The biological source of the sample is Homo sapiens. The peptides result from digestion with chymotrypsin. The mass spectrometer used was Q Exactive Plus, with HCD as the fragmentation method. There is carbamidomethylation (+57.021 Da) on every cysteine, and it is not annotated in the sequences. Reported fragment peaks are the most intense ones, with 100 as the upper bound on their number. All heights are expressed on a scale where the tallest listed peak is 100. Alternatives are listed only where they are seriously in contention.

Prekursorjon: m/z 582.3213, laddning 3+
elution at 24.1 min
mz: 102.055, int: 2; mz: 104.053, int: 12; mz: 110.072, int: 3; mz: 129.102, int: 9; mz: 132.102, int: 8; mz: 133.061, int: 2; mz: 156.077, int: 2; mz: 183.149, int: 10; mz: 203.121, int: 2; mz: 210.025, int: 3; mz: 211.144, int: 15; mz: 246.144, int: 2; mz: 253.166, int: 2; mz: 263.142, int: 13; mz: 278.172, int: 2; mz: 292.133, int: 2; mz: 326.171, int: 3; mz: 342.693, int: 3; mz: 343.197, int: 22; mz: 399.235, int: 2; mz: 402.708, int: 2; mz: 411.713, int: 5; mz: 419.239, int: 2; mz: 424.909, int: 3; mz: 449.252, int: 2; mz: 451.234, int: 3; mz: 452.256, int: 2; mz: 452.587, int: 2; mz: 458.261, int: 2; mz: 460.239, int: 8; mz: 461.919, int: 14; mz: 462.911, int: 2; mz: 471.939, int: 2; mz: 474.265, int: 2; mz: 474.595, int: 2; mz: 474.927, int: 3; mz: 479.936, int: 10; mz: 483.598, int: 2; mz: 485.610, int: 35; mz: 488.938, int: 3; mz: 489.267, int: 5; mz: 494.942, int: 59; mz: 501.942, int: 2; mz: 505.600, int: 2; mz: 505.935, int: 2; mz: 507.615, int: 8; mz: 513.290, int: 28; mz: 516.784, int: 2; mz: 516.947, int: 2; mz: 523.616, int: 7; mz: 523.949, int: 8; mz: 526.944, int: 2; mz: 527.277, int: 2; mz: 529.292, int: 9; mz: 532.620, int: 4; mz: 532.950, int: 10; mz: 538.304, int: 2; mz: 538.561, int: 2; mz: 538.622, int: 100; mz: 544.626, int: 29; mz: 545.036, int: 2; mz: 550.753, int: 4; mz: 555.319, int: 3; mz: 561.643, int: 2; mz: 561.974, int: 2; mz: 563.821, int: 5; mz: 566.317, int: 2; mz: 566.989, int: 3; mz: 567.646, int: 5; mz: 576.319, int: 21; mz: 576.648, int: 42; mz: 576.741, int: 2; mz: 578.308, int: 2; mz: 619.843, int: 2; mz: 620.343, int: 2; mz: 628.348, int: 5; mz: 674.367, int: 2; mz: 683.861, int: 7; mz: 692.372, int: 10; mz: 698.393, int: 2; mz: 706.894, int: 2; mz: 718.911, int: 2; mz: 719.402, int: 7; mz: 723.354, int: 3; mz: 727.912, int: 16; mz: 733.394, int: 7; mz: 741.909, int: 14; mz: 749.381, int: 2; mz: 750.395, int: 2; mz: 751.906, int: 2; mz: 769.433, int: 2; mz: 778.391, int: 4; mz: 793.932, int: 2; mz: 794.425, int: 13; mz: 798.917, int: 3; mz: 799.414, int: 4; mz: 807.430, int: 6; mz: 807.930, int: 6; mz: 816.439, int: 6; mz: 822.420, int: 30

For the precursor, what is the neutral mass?
M = (m/z − 1.00728) × 3 = 1743.942 Da.

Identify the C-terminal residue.
L/I, leucine or isoleucine.

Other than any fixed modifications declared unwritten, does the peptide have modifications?
None.

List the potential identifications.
{"IREREGRTKEQVML": "99%"}

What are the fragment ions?
immonium E	102.055
immonium M	104.053
y1	132.102
b2-NH3	253.166
y2	263.142
b4^2	278.172
b5^2	342.693
b3	399.235
b7^2	449.252
b4-NH3	538.304
y13^3	544.626
b9^2	563.821
parent-H2O^3	576.319
parent-NH3^3	576.648
b10^2	628.348
b11-NH3^2	683.861
b11^2	692.372
b12-NH3^2	733.394
b12^2	741.909
b13-NH3^2	798.917
b13-NH3^2 M+1	799.414
b13^2	807.430
y13-NH3^2	807.930
y13^2	816.439